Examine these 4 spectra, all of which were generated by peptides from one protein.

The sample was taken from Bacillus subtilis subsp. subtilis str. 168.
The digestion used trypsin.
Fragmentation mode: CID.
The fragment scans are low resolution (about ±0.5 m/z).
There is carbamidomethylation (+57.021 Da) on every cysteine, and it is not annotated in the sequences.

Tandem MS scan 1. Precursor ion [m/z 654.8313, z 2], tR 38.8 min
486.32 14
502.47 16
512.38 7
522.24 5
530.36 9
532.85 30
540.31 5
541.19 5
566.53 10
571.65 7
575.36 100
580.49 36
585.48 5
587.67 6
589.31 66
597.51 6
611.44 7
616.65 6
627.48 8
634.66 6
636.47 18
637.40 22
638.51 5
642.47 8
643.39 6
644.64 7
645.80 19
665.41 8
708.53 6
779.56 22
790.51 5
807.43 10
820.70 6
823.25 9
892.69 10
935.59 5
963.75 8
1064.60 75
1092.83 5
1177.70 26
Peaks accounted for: y4 at 502.47 | y5 +Y at 665.41 | y6 +N at 779.56 | y7 +L at 892.69 | y8 +A at 963.75 | y9 +E at 1092.83 | y10(2+) +E at 611.44 | b5 at 530.36 | b7 +NY at 807.43 | b8 +K at 935.59 | b9 +E at 1064.60 | b9(2+) at 532.85 | b10 +I at 1177.70 | b10(2+) at 589.31 | b5-H2O at 512.38 | b6-NH3 at 627.48 | b7-NH3 at 790.51 | b10-H2O(2+) at 580.49 | precursor-H2O(2+) at 645.80
Likeliest peptide: SEEALNYKEIL
Chance of being right: 0.99
Other possibilities: n/a

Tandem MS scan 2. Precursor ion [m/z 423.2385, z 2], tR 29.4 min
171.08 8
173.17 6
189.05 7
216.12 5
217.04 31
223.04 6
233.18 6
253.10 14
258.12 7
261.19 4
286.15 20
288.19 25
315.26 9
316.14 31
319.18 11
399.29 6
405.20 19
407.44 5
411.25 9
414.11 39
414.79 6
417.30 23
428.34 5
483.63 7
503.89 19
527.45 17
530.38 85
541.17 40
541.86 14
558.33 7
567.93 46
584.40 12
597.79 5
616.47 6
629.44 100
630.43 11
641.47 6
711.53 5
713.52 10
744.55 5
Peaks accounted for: y3 +EIR at 417.30 | y4 +L at 530.38 | y5 +V at 629.44 | y5(2+) at 315.26 | y6 +D at 744.55 | b2 +TD at 217.04 | b3 +V at 316.14 | b5 +LE at 558.33 | y3-H2O at 399.29 | b4-H2O at 411.25 | a2 at 189.05 | y2 or a3 at 288.19 | precursor-H2O(2+) at 414.11 | y5 iso1 at 630.43
Likeliest peptide: TDVLEIR
Chance of being right: 0.99
Other possibilities: n/a

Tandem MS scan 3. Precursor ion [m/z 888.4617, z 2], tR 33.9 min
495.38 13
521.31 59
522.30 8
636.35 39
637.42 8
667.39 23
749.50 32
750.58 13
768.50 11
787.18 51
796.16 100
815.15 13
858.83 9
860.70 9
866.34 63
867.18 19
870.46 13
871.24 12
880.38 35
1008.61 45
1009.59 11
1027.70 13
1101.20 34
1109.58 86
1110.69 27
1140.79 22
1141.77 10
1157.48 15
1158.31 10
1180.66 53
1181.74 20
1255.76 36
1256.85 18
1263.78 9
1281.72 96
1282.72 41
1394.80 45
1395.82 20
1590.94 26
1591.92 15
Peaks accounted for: y4 at 521.31 | y5 +D at 636.35 | y6 +L at 749.50 | y8 +QM at 1008.61 | y9 +T at 1109.58 | y10 +A at 1180.66 | y11 +T at 1281.72 | y12 +I at 1394.80 | y14 +PV at 1590.94 | y14(2+) at 796.16 | b5 at 495.38 | b7 +TA at 667.39 | b8 +T at 768.50 | b10 +QM at 1027.70 | b11 +L at 1140.79 | b12 +D at 1255.76 | y11-H2O at 1263.78 | y4 iso1 at 522.30 | y5 iso1 at 637.42 | y8 iso1 at 1009.59 | y9 iso1 at 1110.69 | b11 iso1 at 1141.77 | y10 iso1 at 1181.74 | b12 iso1 at 1256.85 | y11 iso1 at 1282.72 | y12 iso1 at 1395.82 | y14 iso1 at 1591.92
Likeliest peptide: GKPVITATQMLDSMQR
Chance of being right: 0.99
Other possibilities: n/a

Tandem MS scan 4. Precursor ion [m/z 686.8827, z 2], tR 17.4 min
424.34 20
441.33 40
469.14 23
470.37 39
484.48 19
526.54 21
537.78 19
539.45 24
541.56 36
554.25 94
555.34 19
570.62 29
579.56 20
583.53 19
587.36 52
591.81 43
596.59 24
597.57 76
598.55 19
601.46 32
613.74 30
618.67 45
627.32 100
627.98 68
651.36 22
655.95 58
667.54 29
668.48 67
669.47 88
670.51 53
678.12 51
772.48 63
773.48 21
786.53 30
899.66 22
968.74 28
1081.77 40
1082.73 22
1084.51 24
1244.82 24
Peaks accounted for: y6 at 601.46 | y8 +GK at 786.53 | y9 +L at 899.66 | y11 +NA at 1084.51 | y12 +C at 1244.82 | b5 at 587.36 | b7 +GK at 772.48 | b9 +PV at 968.74 | b10 +I at 1081.77 | b10(2+) at 541.56 | precursor-H2O(2+) at 678.12 | b7 iso1 at 773.48 | b10 iso1 at 1082.73
Likeliest peptide: KCNALGKPVITAT
Chance of being right: 0.99
Other possibilities: n/a

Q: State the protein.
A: Pyruvate kinase (pyk, P80885).

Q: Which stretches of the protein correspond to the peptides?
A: TDVLEIR (198-204), KCNALGKPVITAT (266-278), GKPVITATQMLDSMQR (271-286), SEEALNYKEIL (335-345).

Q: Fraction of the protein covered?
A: 7% (39 of 585 residues).